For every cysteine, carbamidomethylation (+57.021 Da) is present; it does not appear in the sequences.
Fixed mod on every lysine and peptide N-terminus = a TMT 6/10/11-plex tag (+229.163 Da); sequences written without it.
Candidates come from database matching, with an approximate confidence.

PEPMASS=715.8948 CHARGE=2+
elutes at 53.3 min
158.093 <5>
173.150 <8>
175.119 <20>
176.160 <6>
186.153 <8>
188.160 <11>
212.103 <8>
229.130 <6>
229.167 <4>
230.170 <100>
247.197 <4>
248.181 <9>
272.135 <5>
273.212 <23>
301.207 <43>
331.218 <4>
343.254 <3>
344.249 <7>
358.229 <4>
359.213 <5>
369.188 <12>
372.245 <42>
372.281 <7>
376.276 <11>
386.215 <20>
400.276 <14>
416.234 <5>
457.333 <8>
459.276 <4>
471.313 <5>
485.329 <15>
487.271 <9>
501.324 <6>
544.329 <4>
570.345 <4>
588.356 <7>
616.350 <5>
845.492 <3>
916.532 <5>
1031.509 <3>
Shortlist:
* AVTSLSGAEPNR, 99%
PTMs: only the fixed ones; Monoisotopic mass: 1429.7728 Da; Mass error: +1.6 ppm; Explained intensity: 59%; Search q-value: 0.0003; Protein: Vacuolar protein 8 (EMIHUDRAFT_450456, R1EWB6); Residues: 429-440; Species: Emiliania huxleyi; Measured neutral mass: 1429.775 Da
Peak annotations:
ion	m/z
y1	175.12
y3	386.22
y10	1031.51
b1	301.21
b2	400.28
b3	501.32
b4	588.36
b7	845.49
b8	916.53
y1-17	158.09
y2-17	272.14
y3-17	369.19
b4-18	570.35
a1	273.21
a2	372.28
whole tag	230.17

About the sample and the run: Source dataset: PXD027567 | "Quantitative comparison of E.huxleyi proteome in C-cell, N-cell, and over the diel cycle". Species: Emiliania huxleyi. The protein sample was treated with trypsin for digestion. The peptide ions were fragmented by HCD; the mass spectrometer was Q Exactive HF.